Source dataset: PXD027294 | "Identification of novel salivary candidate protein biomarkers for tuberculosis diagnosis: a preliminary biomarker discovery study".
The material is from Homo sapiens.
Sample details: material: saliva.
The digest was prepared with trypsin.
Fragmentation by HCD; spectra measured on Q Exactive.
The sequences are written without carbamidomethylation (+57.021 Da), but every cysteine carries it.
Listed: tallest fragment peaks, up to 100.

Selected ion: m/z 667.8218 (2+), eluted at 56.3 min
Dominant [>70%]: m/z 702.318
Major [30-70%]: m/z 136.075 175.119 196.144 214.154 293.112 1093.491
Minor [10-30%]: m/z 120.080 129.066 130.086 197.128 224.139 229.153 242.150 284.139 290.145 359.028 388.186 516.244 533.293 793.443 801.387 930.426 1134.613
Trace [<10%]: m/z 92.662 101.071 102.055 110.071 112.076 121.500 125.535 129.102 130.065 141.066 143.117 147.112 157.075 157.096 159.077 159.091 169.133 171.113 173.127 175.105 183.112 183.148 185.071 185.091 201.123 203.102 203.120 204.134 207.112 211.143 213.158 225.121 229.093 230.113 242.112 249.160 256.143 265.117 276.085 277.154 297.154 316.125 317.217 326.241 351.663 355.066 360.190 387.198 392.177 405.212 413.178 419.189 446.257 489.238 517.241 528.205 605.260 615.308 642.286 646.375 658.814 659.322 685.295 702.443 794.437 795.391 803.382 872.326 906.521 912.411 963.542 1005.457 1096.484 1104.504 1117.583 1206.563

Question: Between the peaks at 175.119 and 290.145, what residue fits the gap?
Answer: A residue mass of 115.027, that of aspartate (D), matches the observed gap of 115.026.

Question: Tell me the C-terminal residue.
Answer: Arginine (R)

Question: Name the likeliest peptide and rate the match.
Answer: QIYEVPWEDR
Certainty: 99%

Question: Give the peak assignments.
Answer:
y(1) 175.119
y(2) 290.145
y(3) 419.189
y(4) 605.260
y(5) 702.318
y(5) 2+ 351.663
y(6) 801.387
y(7) 930.426
y(8) 1093.491
b(2) 242.150
b(3) 405.212
y(5)-NH3 685.295
y(7)-H2O 912.411
b(2)-H2O 224.139
b(2)-NH3 225.121
b(3)-H2O 387.198
b(3)-NH3 388.186
b(4)-H2O 516.244
b(5)-H2O 615.308
a(1) 101.071
a(2) 214.154
p-H2O 2+ 658.814
int. VP-CO 169.133
int. VP 197.128
int. IY-CO 249.160
int. PW-CO 256.143
int. YE-CO 265.117
int. IY 277.154
int. PW 284.139
int. YE 293.112
int. PWE 413.178
int. PWED 528.205
immonium E 102.055
immonium Y 136.075
immonium W 159.091
p-H2O 2+ iso1 659.322

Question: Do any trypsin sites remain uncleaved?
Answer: No.

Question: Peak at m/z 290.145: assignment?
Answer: m/z: 290.145 | Ion: y(2) | Description: the last 2 residues (DR), charge 1+

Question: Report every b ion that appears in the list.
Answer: b2 and b3.

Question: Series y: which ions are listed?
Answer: y1, y2, y3, y4, y5, y6, y7 and y8.